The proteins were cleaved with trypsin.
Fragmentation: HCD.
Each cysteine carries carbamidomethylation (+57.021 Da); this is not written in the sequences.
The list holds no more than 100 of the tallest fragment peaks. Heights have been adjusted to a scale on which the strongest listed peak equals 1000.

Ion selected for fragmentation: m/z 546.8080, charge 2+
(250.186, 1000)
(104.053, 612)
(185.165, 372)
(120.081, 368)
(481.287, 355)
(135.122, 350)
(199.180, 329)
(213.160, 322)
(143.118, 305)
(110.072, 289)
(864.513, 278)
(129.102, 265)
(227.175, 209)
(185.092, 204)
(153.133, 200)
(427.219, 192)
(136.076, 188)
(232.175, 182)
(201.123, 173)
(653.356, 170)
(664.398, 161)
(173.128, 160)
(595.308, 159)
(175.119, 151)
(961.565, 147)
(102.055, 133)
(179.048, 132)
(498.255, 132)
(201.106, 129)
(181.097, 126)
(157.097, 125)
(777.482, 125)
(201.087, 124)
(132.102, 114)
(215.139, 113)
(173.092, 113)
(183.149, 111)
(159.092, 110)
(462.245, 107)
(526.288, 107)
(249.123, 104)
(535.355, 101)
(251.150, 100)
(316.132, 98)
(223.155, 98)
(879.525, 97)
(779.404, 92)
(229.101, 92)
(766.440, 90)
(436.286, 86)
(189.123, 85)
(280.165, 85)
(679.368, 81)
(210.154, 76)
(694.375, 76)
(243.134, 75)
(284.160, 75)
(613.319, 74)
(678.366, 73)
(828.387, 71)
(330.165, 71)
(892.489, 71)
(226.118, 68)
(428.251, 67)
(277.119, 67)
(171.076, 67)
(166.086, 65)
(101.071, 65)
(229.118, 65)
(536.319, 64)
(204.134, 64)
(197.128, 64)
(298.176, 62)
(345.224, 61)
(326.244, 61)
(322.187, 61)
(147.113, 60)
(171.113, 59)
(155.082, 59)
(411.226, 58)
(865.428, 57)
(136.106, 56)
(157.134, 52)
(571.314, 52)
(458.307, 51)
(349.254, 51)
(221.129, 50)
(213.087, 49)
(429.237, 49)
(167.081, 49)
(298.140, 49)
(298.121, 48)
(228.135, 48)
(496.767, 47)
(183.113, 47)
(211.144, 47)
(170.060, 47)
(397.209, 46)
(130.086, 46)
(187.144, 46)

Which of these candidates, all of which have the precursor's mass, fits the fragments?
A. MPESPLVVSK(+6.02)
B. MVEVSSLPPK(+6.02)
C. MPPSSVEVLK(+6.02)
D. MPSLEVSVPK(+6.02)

The answer is D.

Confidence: 99%
Peak assignments: 102.06 [immonium E]; 104.05 [immonium M]; 135.12 [y1-H2O]; 136.11 [y1-NH3]; 153.13 [y1]; 201.11 [a2]; 229.10 [b2]; 232.18 [y2-H2O]; 250.19 [y2]; 280.17 [internal PSL-H2O]; 284.16 [internal SVP]; 298.12 [b3-H2O]; 298.18 [internal PSL]; 316.13 [b3]; 330.17 [internal SLE]; 349.25 [y3]; 427.22 [internal PSLE]; 429.24 [internal SLEV]; 436.29 [y4]; 481.29 [y9++]; 526.29 [internal PSLEV]; 535.36 [y5]; 613.32 [internal PSLEVS]; 664.40 [y6]; 777.48 [y7]; 864.51 [y8]; 961.57 [y9]